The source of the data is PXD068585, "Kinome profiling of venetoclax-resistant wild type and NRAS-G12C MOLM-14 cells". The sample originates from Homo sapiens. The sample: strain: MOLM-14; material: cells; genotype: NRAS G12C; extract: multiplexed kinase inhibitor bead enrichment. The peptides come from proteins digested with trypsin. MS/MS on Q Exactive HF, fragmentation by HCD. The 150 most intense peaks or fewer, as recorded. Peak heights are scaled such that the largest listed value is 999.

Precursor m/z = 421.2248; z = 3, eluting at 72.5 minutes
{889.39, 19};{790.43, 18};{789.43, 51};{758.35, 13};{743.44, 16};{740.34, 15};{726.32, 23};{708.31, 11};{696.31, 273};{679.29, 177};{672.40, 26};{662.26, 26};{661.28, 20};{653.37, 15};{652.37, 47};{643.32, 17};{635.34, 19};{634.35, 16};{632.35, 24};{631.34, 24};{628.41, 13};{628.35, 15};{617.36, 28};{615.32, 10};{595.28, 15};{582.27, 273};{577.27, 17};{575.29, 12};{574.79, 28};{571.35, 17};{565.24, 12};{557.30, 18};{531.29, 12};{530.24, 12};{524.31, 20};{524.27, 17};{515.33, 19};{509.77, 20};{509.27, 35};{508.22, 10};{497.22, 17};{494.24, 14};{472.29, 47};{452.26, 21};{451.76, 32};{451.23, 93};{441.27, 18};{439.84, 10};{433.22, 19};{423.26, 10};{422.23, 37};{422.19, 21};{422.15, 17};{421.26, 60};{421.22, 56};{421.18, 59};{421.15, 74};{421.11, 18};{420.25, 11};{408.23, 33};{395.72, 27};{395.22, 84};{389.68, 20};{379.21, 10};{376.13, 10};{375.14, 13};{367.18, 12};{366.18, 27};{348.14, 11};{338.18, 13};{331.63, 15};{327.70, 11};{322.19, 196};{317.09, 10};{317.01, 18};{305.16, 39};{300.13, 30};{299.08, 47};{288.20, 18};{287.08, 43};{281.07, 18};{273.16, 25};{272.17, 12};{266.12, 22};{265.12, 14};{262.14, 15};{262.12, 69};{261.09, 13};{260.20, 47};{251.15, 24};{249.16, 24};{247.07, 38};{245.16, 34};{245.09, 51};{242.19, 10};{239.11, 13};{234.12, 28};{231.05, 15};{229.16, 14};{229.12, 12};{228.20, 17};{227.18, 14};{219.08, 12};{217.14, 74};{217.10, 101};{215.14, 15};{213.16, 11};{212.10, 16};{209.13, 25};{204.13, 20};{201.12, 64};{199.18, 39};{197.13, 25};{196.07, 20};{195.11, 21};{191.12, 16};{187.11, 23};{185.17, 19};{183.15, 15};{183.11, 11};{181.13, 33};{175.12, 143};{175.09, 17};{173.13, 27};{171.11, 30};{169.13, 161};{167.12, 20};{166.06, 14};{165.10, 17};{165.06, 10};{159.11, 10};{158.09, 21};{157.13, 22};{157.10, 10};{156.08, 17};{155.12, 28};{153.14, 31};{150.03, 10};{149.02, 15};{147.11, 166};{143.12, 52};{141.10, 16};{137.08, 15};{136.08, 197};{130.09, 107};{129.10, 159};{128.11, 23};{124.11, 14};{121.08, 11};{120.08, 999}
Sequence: LMDLHQTYLK
How sure: 99%
Other contenders: none
Chemical formula: C57H92N14O16S | Monoisotopic mass: 1260.6536 Da | Precursor error: -0.8 ppm | Intensity explained: 20% | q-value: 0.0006 | Taxon: Homo sapiens | Neutral mass: 1260.653 Da
Ion assignments:
| m/z | ion |
|---|---|
| 136.08 | immonium Y |
| 147.11 | y1 |
| 129.10 | y1-H2O |
| 130.09 | y1-NH3 |
| 395.22 | y6^2+ |
| 217.14 | a2 |
| 789.43 | y6 |
| 260.20 | y2 |
| 652.37 | y5 |
| 509.27 | y8^2+ |
| 451.76 | y7^2+ |
| 574.79 | y9^2+ |
| 395.72 | y6^2+ iso1 |
| 452.26 | y7^2+ iso1 |
| 509.77 | y8^2+ iso1 |
| 524.31 | y4 |
| 635.34 | y5-NH3 |
| 790.43 | y6 iso1 |
| 634.35 | y5-H2O |
| 137.08 | immonium Y iso1 |
| 653.37 | y5 iso1 |
| 575.29 | y9^2+ iso1 |
| 242.19 | y2-H2O |
| 423.26 | y3 |